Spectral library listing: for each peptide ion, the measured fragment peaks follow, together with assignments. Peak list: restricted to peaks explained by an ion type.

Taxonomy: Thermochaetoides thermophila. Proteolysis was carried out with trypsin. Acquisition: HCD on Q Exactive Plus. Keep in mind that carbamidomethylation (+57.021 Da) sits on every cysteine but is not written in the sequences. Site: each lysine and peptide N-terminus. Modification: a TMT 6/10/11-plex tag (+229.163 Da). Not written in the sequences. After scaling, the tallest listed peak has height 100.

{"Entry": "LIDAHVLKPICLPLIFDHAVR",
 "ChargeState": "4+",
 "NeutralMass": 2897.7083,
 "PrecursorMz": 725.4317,
 "mz_array": [110.071, 120.080, 175.118, 183.149, 211.144, 230.170, 371.174, 390.234, 439.767, 450.294, 471.348, 482.281, 534.304, 571.364, 573.684, 597.310, 611.379, 642.404, 674.938, 744.375, 779.459, 857.458, 860.021, 916.565, 970.545, 1011.095, 1067.597, 1550.847],
 "intensity_array": [47, 32, 22, 21, 17, 38, 15, 58, 26, 62, 13, 47, 23, 59, 32, 21, 30, 46, 88, 57, 18, 68, 27, 32, 28, 18, 100, 14],
 "assignment": ["immonium H", "immonium F", "y1", "internal-PI-28", "internal-PI", "whole tag", "internal-PIC", "b5^2", "b6^2", "b8^3", "internal-LK", "y4", "y9^2", "b3", "b11^3", "y5", "b12^3", "b4", "b8^2", "y6", "b5", "y7", "b11^2", "b12^2", "y8", "y15^2", "y9", "y13"]}
Assignment confidence: 0.99

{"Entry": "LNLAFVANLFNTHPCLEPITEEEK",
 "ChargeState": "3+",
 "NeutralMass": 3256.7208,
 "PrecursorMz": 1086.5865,
 "mz_array": [110.071, 230.170, 258.090, 343.253, 376.275, 457.296, 500.217, 505.316, 570.379, 634.359, 641.418, 763.403, 787.399, 788.485, 834.464, 842.971, 846.923, 864.448, 887.554, 958.592, 1072.635, 1074.585, 1080.907, 1092.574, 1185.725, 1203.628, 1316.710, 1332.786, 1446.827, 1547.876, 1573.793],
 "intensity_array": [48, 34, 10, 16, 24, 14, 19, 10, 17, 12, 30, 10, 22, 43, 12, 14, 12, 27, 36, 22, 35, 100, 23, 20, 25, 23, 10, 16, 13, 13, 56],
 "assignment": ["immonium H", "whole tag", "internal-PC", "b1", "y1", "b2", "internal-PCLE", "y2", "b3", "y3", "b4", "y4", "y11^2", "b5", "b13-17^2", "b13^2", "y12-18^2", "y5", "b6", "b7", "b8", "y7", "p-17^3", "b17^2", "b9", "y8", "y9", "b10", "b11", "b12", "y11"]}
Assignment confidence: 0.90

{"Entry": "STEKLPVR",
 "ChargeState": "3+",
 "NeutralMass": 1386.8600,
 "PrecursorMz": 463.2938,
 "mz_array": [158.092, 175.119, 230.170, 354.213, 371.239, 421.294, 452.778, 457.289, 509.320, 536.341, 547.292, 557.848, 607.381],
 "intensity_array": [10, 93, 29, 21, 15, 14, 67, 10, 100, 10, 9, 21, 51],
 "assignment": ["y1-17", "y1", "whole tag", "y3-17", "y3", "y5^2", "b4^2", "p-18^3", "b5^2", "y7^2", "b3", "b6^2", "b7^2"]}
Assignment confidence: 0.99

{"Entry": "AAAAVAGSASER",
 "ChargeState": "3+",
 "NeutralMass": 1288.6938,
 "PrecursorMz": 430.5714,
 "mz_array": [175.119, 230.170, 372.244, 391.193, 443.281, 462.231, 486.326, 514.319, 549.262, 606.284, 613.387, 677.322],
 "intensity_array": [35, 30, 14, 12, 41, 9, 13, 100, 13, 41, 32, 36],
 "assignment": ["y1", "whole tag", "b2", "y3", "b3", "y4", "a4", "b4", "y5", "y6", "b5", "y7"]}
Assignment confidence: 0.99

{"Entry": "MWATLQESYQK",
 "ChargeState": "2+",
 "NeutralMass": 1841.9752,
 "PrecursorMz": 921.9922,
 "mz_array": [230.170, 333.215, 361.210, 376.275, 504.333, 519.294, 547.289, 590.330, 618.326, 667.398, 701.363, 719.373, 754.428, 814.445, 832.460, 883.471, 912.987, 913.484, 960.517, 994.500, 1011.530, 1089.560, 1124.613, 1176.593, 1225.660, 1296.699, 1467.714, 1482.777],
 "intensity_array": [100, 23, 64, 50, 23, 14, 38, 9, 40, 20, 6, 39, 44, 7, 21, 31, 19, 43, 25, 6, 39, 29, 27, 16, 33, 30, 8, 23],
 "assignment": ["whole tag", "a1", "b1", "y1", "y2", "a2", "b2", "a3", "b3", "y3", "b4-18", "b4", "y4", "b5-18", "b5", "y5", "p-18^2", "p-17^2", "b6", "y6-17", "y6", "b7", "y7", "b8", "y8", "y9", "b10", "y10"]}
Assignment confidence: 0.99

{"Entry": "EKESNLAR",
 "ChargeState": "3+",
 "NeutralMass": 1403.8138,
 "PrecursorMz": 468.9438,
 "mz_array": [112.087, 158.092, 175.119, 229.129, 230.170, 359.211, 359.239, 423.259, 462.941, 463.272, 466.776, 473.282, 523.797, 560.314, 580.340, 615.856, 689.353],
 "intensity_array": [5, 12, 60, 5, 26, 7, 5, 12, 7, 9, 14, 5, 100, 17, 47, 38, 5],
 "assignment": ["immonium R-17", "y1-17", "y1", "y2-17", "whole tag", "b1", "y3", "b3^2", "p-18^3", "p-17^3", "b4^2", "y4", "b5^2", "y5", "b6^2", "b7^2", "y6"]}
Assignment confidence: 0.99